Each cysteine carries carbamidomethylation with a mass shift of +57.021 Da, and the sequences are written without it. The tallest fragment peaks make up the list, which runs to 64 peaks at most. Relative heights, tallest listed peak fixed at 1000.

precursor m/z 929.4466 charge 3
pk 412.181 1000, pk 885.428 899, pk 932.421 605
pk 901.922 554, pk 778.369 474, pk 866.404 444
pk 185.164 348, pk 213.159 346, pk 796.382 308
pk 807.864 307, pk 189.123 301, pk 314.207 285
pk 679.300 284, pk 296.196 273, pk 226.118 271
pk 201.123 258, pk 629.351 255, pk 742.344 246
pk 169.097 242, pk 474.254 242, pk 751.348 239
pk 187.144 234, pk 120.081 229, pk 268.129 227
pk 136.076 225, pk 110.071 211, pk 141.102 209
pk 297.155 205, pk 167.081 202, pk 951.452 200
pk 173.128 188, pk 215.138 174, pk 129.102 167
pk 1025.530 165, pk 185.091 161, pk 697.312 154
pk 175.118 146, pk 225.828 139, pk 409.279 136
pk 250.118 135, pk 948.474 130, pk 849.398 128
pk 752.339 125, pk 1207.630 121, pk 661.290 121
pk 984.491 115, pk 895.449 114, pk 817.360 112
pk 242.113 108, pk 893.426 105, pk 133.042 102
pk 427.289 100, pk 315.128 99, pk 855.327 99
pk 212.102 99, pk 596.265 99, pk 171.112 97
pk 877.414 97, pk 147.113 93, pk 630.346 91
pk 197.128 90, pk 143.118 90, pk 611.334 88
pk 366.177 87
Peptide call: IVTISDPNNAGCSATMVAVPAGADPSTVA
Est. probability: 90%
Other candidates: none
Mods: only the fixed ones
Chemical formula: C116H192N32O43S2
Theoretical neutral mass: 2785.3262 Da
Precursor mass error: -3.0 ppm
Intensity explained: 38%
Protein: AT-rich interactive domain-containing protein 2 (ARID2, Q68CP9)
Organism: Homo sapiens
Cleavage: one end was not made by the enzyme
Residues the ladder does not order: I1-V2, S5-D6, P7-A10, G11-A18, P20-D24, P25-T27, V28-A29
Peaks accounted for:
pk 412.181 1000 (int(PAGAD)), pk 885.428 899 (y10), pk 932.421 605 (unknown)
pk 901.922 554 (unknown), pk 778.369 474 (unknown), pk 866.404 444 (unknown)
pk 185.164 348 (a2), pk 213.159 346 (b2), pk 796.382 308 (unknown)
pk 807.864 307 (unknown), pk 189.123 301 (y2), pk 314.207 285 (b3)
pk 679.300 284 (unknown), pk 296.196 273 (b3-H2O), pk 226.118 271 (int(PAG))
pk 201.123 258 (unknown), pk 629.351 255 (b6), pk 742.344 246 (unknown)
pk 169.097 242 (unknown), pk 474.254 242 (y5), pk 751.348 239 (unknown)
pk 187.144 234 (unknown), pk 120.081 229 (unknown), pk 268.129 227 (unknown)
pk 136.076 225 (unknown), pk 110.071 211 (unknown), pk 141.102 209 (unknown)
pk 297.155 205 (int(PAGA)), pk 167.081 202 (unknown), pk 951.452 200 (unknown)
pk 173.128 188 (unknown), pk 215.138 174 (unknown), pk 129.102 167 (unknown)
pk 1025.530 165 (b10), pk 185.091 161 (unknown), pk 697.312 154 (unknown)
pk 175.118 146 (unknown), pk 225.828 139 (unknown), pk 409.279 136 (b4-H2O)
pk 250.118 135 (unknown), pk 948.474 130 (unknown), pk 849.398 128 (unknown)
pk 752.339 125 (unknown), pk 1207.630 121 (unknown), pk 661.290 121 (unknown)
pk 984.491 115 (y11), pk 895.449 114 (unknown), pk 817.360 112 (unknown)
pk 242.113 108 (unknown), pk 893.426 105 (unknown), pk 133.042 102 (imm C(cam))
pk 427.289 100 (b4), pk 315.128 99 (int(AGAD)), pk 855.327 99 (unknown)
pk 212.102 99 (unknown), pk 596.265 99 (unknown), pk 171.112 97 (y2-H2O)
pk 877.414 97 (unknown), pk 147.113 93 (unknown), pk 630.346 91 (unknown)
pk 197.128 90 (unknown), pk 143.118 90 (unknown), pk 611.334 88 (b6-H2O)
pk 366.177 87 (unknown)

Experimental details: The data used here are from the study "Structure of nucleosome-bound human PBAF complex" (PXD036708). Sample from Homo sapiens. Sample conditions: strain: Expi293F; material: purified recombinant PBAF complex bound to acetylated nucleosome; treatment: DSS cross-linking with ADP-BeF3. The digest was prepared with trypsin. Mass spectrometer: Q Exactive. Fragmentation method: HCD.